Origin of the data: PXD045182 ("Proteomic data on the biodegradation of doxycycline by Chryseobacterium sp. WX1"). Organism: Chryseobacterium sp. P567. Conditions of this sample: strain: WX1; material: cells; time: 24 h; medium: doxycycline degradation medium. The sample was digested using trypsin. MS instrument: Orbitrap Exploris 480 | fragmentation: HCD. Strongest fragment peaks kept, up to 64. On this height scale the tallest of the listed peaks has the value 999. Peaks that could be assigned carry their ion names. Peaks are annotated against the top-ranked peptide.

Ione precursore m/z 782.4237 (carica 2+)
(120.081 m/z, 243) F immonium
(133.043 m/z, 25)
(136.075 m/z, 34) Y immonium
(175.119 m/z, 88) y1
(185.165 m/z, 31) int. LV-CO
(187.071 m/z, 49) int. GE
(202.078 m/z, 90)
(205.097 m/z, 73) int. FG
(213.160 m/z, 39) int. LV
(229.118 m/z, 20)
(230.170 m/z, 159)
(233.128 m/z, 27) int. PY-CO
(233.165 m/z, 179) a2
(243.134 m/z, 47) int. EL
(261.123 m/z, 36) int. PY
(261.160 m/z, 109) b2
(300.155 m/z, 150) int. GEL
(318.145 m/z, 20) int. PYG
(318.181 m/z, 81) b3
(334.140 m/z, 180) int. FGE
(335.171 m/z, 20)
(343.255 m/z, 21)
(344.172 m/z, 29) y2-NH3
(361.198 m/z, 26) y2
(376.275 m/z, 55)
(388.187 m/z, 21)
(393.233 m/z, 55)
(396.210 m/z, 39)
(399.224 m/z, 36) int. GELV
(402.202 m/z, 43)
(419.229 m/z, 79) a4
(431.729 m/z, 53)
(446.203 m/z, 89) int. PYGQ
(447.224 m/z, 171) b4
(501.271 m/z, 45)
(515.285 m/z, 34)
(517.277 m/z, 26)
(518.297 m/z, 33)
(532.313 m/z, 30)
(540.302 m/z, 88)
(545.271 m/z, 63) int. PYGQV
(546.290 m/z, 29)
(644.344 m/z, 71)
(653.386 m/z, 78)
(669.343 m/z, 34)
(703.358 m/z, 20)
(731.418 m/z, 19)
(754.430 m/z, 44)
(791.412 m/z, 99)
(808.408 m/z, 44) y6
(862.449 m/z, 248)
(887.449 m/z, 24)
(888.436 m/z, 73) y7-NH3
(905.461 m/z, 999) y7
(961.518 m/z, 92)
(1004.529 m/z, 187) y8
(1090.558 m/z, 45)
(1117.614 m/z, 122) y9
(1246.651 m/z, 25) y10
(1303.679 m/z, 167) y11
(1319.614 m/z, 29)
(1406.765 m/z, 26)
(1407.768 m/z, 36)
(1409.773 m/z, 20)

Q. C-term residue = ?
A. Arginine, symbol R.

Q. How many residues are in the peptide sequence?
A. Length: 13 residues.

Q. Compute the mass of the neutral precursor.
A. In daltons, 1562.833, from (m/z − 1.00728) × 2.

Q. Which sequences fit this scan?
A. IFGELVPYGQVWR, 90%

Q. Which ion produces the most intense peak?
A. The signal at m/z 905.461 corresponds to y7, namely the last 7 residues (PYGQVWR), charge 1+.